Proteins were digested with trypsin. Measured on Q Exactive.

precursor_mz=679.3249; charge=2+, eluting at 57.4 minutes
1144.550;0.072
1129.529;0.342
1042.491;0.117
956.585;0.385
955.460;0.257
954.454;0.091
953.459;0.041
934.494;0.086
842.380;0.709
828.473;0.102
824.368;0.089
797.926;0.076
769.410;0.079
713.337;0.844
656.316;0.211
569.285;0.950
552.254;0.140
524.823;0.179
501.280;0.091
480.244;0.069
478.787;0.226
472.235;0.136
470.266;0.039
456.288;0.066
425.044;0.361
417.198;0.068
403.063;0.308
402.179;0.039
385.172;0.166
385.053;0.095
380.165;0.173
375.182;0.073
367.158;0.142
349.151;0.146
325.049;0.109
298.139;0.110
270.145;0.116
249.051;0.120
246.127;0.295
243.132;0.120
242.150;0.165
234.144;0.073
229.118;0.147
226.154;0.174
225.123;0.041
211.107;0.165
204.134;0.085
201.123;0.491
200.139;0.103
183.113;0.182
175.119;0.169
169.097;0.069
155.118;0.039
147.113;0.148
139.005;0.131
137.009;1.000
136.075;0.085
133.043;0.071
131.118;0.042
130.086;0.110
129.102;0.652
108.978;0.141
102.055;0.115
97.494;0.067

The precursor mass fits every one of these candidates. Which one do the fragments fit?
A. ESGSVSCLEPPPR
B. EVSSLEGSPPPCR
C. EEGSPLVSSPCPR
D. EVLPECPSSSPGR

Select B (EVSSLEGSPPPCR).

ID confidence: high, 99%
Ions assigned: 102.06 -> a1+, 175.12 -> y1+, 201.12 -> a2+, 211.11 -> b2-H2O+, 225.12 -> internal LE-H2O, 229.12 -> b2+, 243.13 -> internal LE, 298.14 -> b3-H2O+, 375.18 -> y3+, 385.17 -> b4-H2O+, 417.20 -> internal SSLE, 472.24 -> y4+, 552.25 -> y5-NH3+, 569.29 -> y5+, 656.32 -> y6+, 713.34 -> y7+, 824.37 -> y8-H2O+, 842.38 -> y8+, 955.46 -> y9+, 1042.49 -> y10+, 1129.53 -> y11+